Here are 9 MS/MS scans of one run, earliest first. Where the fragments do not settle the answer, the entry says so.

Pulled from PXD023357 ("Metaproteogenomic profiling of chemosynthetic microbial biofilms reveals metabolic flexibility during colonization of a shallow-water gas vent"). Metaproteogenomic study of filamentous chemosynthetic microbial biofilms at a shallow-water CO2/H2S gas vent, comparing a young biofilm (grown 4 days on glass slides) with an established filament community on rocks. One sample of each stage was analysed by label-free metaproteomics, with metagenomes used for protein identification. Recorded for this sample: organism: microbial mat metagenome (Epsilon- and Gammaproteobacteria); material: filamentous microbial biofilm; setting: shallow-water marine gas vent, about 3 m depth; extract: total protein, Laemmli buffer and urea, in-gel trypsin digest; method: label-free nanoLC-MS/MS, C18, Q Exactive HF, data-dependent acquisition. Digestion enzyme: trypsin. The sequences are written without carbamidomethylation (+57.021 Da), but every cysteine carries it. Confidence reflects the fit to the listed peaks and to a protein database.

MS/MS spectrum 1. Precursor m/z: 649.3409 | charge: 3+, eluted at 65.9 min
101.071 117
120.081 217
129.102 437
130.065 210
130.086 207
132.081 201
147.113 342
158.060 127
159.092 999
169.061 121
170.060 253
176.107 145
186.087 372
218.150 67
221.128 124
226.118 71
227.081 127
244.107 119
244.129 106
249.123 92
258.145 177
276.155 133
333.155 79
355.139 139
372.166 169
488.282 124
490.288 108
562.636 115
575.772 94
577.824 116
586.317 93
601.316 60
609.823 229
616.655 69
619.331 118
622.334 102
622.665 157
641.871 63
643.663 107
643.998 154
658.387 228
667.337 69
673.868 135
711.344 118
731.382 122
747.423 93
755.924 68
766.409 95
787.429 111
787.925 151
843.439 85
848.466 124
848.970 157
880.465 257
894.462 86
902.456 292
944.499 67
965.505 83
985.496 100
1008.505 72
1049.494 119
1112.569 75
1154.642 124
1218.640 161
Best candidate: no confident match

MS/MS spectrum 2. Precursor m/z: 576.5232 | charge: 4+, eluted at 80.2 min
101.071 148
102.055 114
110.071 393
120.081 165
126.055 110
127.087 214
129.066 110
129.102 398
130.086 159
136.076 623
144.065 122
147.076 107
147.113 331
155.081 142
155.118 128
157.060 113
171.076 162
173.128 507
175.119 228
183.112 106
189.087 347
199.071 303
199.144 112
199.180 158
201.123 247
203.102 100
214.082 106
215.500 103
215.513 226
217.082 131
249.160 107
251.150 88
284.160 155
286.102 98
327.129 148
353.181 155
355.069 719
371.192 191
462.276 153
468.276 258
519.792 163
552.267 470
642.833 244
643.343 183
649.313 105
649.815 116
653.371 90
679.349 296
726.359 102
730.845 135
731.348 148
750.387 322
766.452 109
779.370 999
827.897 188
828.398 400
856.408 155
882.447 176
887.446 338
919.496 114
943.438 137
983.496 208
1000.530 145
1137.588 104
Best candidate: ESSISSGPPYCHLHAGGNLYR via the M+1 peak
Match probability: 0.99
Modified residues: only the fixed ones | Calculated monoisotopic mass: 2301.0597 Da | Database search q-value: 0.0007
Fragment assignments: 101.07 is int AG-CO, 102.06 is a1, 110.07 is immonium H, 127.09 is int GP-CO, 129.07 is int AG, 136.08 is immonium Y, 155.08 is int GP, 173.13 is int SI-CO, 175.12 is y1, 183.11 is int SI-H2O, 189.09 is a2, 199.07 is b2-H2O, 201.12 is int SI, 217.08 is b2, 251.15 is int HL, 286.10 is b3-H2O, 552.27 is y14(3+), 649.31 is y11(2+), 649.82 is y11(2+) iso1, 679.35 is y6, 730.85 is y12(2+), 731.35 is y12(2+) iso1, 750.39 is y7, 779.37 is y13(2+), 827.90 is y14(2+), 828.40 is y14(2+) iso1, 856.41 is y15(2+), 887.45 is y8, 943.44 is y17(2+), 983.50 is y9-NH3, 1000.53 is y9, 1137.59 is y10

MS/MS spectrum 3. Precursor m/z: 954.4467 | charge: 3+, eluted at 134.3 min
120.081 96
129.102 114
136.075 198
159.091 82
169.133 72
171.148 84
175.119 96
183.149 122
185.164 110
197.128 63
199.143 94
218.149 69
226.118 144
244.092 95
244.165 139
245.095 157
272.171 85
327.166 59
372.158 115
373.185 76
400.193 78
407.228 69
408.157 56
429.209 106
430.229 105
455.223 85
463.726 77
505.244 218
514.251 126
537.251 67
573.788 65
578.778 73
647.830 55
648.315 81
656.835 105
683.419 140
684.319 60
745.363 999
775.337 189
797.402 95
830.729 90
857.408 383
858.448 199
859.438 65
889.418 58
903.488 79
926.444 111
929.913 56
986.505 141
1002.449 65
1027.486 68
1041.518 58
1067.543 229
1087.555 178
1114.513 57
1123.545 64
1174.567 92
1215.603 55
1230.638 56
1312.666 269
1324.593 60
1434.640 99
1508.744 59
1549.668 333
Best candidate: ARS(+27.99)GHFMETFIEDPQTQLPGTSMPR
Match probability: 0.80
Could also be: (+27.99)-ARSGHFMETFIEDPQTQLPGTSMPR 0.05
The peaks do not settle the modification site.
Fragment assignments (first sequence): 120.08 is immonium F, 175.12 is y1, 226.12 is int PQ, 272.17 is y2, 327.17 is int PQT, 373.19 is y7(2+), 400.19 is b4, 408.16 is int FME, 455.22 is int PQTQ, 537.25 is b5, 647.83 is y12-H2O(2+), 648.32 is y6, 656.84 is y12(2+), 684.32 is b6, 745.36 is y7, 775.34 is b13(2+), 858.45 is y8, 986.51 is y9, 1002.45 is b17(2+), 1087.56 is y10, 1215.60 is y11, 1312.67 is y12, 1434.64 is b12, 1549.67 is b13

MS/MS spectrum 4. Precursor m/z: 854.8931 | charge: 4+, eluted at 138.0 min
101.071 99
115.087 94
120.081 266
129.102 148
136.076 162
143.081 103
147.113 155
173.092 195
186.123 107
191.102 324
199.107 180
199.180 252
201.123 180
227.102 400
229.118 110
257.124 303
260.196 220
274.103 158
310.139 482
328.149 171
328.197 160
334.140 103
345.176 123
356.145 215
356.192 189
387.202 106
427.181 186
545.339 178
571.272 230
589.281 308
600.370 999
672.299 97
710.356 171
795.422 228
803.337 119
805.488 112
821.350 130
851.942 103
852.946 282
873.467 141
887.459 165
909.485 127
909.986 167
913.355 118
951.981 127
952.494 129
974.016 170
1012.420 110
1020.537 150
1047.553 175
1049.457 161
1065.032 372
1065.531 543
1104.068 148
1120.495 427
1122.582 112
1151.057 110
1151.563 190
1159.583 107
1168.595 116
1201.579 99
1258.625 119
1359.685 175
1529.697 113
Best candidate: AANVCYSM(+15.99)VN(+0.98)GAPEEAIMVTHTFSADESGVLK via the M+1 peak
Match probability: 0.60
Fragment assignments: 115.09 is a2, 120.08 is immonium F, 129.10 is y1-H2O, 136.08 is immonium Y, 143.08 is b2, 147.11 is y1, 257.12 is b3, 260.20 is y2, 328.20 is a4, 356.19 is b4, 913.36 is b8, 1012.42 is b9

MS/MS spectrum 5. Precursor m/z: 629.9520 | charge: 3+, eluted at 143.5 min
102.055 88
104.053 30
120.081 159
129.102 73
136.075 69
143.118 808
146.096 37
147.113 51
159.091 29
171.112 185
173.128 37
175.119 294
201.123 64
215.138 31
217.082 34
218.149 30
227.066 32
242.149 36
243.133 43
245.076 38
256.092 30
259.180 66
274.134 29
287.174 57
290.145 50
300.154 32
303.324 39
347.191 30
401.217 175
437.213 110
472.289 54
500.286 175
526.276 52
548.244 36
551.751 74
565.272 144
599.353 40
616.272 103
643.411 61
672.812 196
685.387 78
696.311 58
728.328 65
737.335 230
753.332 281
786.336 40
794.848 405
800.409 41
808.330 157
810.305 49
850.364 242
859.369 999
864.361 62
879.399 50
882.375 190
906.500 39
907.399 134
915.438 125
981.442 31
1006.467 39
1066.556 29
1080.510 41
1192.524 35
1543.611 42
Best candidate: GIEDELEVVEGMQFDR and a sodium ion in place of a proton (+21.982 Da), position not fixed by the fragments
Match probability: 0.90
Fragment assignments: 102.06 is immonium E, 104.05 is immonium M, 120.08 is immonium F, 143.12 is a2, 171.11 is b2, 175.12 is y1, 215.14 is int IE-CO, 217.08 is int ED-CO, 227.07 is int ED-H2O, 243.13 is int IE, 245.08 is int ED, 274.13 is y4-H2O(2+), 290.15 is y2, 300.15 is b3, 437.21 is y3, 548.24 is y4-NH3, 565.27 is y4, 616.27 is y10(2+), 672.81 is y11(2+), 696.31 is y5, 728.33 is y12-H2O(2+), 737.34 is y12(2+), 753.33 is y6, 786.34 is y13-NH3(2+), 794.85 is y13(2+), 808.33 is b7, 850.36 is y14-H2O(2+), 859.37 is y14(2+), 864.36 is y7-H2O, 879.40 is a8, 882.38 is y7, 907.40 is b8, 981.44 is y8, 1006.47 is b9, 1080.51 is y9, 1192.52 is b11

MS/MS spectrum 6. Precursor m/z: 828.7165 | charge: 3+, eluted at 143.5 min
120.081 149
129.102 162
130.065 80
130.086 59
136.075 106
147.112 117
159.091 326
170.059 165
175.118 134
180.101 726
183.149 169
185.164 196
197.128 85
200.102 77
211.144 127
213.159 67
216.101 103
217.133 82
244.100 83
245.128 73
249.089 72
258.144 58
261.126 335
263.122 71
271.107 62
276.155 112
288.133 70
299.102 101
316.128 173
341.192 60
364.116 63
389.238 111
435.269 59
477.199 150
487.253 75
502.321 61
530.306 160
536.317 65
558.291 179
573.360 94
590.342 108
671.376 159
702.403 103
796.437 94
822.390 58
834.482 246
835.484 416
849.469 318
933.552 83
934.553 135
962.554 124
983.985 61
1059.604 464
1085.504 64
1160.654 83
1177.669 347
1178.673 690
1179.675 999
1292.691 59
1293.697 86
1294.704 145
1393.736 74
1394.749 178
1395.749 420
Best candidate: no reliable match

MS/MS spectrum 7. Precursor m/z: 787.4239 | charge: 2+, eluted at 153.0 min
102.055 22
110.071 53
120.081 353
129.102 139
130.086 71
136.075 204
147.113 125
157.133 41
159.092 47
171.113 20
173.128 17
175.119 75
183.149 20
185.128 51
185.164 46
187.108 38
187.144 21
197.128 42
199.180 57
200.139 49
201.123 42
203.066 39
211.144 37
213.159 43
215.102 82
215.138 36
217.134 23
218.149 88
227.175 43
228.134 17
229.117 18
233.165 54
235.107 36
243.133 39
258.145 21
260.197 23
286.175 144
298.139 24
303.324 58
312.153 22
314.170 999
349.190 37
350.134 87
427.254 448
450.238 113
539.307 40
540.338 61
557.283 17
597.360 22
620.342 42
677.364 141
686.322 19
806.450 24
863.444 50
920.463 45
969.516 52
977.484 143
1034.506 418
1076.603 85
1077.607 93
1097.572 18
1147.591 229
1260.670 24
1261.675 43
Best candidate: (+27.99)-SVVIIGGGWGGLTMAK
Match probability: 0.60
Could also be: S(+27.99)VVIIGGGWGGLTMAK 0.30
The peaks do not settle the modification site.
Fragment assignments (first sequence): 129.10 is y1-H2O, 130.09 is y1-NH3, 147.11 is y1, 159.09 is immonium W, 171.11 is int IG, 185.16 is int VI-CO, 187.11 is a2, 187.14 is int LT-CO, 197.13 is int LT-H2O, 199.18 is int II-CO, 200.14 is y2-H2O, 201.12 is y2-NH3, 213.16 is int VI, 215.10 is b2, 215.14 is int LT, 218.15 is y2, 227.18 is int II, 228.13 is int IGG, 286.18 is a3, 314.17 is b3, 349.19 is y3, 427.25 is b4, 450.24 is y4, 540.34 is b5, 597.36 is b6, 620.34 is y6, 677.36 is y7, 863.44 is y8, 920.46 is y9, 977.48 is y10, 1034.51 is y11, 1147.59 is y12, 1260.67 is y13

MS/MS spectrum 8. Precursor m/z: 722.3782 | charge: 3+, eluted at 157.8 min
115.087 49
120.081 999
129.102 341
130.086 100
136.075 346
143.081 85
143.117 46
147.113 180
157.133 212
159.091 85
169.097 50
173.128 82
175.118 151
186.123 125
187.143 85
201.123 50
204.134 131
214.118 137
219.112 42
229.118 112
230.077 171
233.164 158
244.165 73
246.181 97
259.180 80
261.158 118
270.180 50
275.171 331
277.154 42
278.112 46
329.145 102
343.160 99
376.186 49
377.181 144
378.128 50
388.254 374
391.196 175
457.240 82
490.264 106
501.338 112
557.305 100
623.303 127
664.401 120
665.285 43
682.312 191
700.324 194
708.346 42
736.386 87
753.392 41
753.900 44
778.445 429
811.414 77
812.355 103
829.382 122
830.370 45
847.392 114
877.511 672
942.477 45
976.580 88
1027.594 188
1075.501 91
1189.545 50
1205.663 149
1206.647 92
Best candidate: EN(+0.98)KNNVFIDNVVNYIIAGK
Match probability: 0.35
Could also be: ENKN(+0.98)NVFIDNVVNYIIAGK 0.30; ENKNN(+0.98)VFIDNVVNYIIAGK 0.30
The peaks do not settle the modification site.
Fragment assignments (first sequence): 120.08 is immonium F, 129.10 is y1-H2O, 130.09 is y1-NH3, 136.08 is immonium Y, 147.11 is y1, 186.12 is y2-H2O, 201.12 is int ID-CO, 204.13 is y2, 214.12 is int NV, 229.12 is int ID, 230.08 is int DN, 233.16 is int FI-CO, 261.16 is int FI, 275.17 is y3, 277.15 is int YI, 278.11 is int NY, 329.15 is int DNV, 343.16 is int IDN, 376.19 is int FID, 377.18 is int VNY, 388.25 is y4, 391.20 is int NYI, 490.26 is int VNYI, 501.34 is y5, 664.40 is y6, 682.31 is b6-H2O, 700.32 is b6, 778.45 is y7, 829.38 is b7-H2O, 830.37 is b7-NH3, 847.39 is b7, 877.51 is y8, 976.58 is y9, 1075.50 is b9, 1189.55 is b10

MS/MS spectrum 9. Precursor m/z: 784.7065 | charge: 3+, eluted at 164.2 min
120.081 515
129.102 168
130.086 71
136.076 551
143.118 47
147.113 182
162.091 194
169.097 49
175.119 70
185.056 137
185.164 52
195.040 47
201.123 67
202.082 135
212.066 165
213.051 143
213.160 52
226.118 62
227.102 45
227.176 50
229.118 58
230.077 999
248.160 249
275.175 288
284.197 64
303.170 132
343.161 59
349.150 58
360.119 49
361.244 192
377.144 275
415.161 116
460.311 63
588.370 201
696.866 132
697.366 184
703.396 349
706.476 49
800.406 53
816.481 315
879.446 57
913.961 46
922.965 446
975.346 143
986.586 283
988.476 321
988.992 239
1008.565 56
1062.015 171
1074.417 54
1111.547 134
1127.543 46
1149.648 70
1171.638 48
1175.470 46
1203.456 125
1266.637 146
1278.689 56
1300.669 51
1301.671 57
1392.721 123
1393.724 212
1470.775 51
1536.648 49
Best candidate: no confident match